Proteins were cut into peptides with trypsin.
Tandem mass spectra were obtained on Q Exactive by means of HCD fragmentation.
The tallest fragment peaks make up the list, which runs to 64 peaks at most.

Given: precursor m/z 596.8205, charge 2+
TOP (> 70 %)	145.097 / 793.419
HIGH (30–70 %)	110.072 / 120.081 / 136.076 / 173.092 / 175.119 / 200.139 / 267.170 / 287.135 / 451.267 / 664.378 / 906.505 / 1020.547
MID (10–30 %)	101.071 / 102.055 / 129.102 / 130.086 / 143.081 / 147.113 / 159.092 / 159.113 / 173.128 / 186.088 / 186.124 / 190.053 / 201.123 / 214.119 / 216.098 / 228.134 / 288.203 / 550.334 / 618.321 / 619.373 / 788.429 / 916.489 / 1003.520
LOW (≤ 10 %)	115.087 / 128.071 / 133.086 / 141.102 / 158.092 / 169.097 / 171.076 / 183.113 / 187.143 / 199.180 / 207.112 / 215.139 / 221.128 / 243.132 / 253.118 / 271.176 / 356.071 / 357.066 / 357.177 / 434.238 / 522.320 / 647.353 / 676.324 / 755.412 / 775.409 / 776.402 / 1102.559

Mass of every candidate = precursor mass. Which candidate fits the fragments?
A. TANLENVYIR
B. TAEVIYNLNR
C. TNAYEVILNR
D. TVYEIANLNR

TANLENVYIR (A). How many b and y ions match? 10 for A, 3 for B, 4 for C and 2 for D.

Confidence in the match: very strong
Annotation: imm. E at 102.06, imm. Y at 136.08, a2 at 145.10, y1-NH3 at 158.09, b2 at 173.09, y1 at 175.12, internal AN at 186.09, internal NV-CO at 186.12, internal NL-CO at 200.14, internal NV at 214.12, internal LE-CO at 215.14, internal NL at 228.13, internal LE at 243.13, y2-NH3 at 271.18, b3 at 287.14, y2 at 288.20, internal NLE at 357.18, y3-NH3 at 434.24, y3 at 451.27, y4 at 550.33, y5-NH3 at 647.35, y5 at 664.38, y6-H2O at 775.41, y6 at 793.42, y7 at 906.51, y8-NH3 at 1003.52, y8 at 1020.55